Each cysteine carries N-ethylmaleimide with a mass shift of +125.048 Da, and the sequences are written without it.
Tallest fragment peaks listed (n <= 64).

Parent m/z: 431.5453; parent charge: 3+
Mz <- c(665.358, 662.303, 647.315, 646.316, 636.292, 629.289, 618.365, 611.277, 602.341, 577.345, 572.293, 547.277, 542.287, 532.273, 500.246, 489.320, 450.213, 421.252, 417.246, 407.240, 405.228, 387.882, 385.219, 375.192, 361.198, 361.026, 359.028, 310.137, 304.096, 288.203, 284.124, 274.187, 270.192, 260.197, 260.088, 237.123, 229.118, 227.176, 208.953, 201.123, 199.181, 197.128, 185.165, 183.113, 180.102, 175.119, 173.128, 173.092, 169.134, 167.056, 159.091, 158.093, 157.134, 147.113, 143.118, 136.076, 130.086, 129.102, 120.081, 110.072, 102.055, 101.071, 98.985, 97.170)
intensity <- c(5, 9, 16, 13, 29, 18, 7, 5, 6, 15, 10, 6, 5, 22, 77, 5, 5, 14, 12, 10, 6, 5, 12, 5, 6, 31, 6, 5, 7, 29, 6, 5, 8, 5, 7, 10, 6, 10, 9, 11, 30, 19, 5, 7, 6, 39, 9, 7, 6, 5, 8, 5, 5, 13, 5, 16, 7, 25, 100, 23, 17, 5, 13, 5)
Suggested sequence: RLDDFNDELR
Certainty: secure
Elemental formula: C54H85N17O20 | Theoretical neutral mass: 1291.6157 Da | Explained intensity: 45% | Precursor neutral mass: 1291.614 Da | Stretches of unproven order: R1-L2
Explained peaks:
- 175.12: y1
- 288.20: y2
- 417.25: y3
- 532.27: y4
- 646.32: y5
- 270.19: b2
- 385.22: b3
- 500.25: b4
- 647.32: b5
- 158.09: y1-NH3
- 629.29: y5-NH3
- 201.12: LD-CO internal
- 229.12: LD internal
- 102.06: imm(E)
- 120.08: imm(F)

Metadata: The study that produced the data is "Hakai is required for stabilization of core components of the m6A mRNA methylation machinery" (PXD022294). This sample is of Drosophila melanogaster origin. Recorded for this sample: strain: S2R+; material: cells; genotype: control knockdown (lacZ dsRNA). The peptides result from digestion with trypsin. Mass spectrometer: Q Exactive Plus. Fragmentation method: HCD.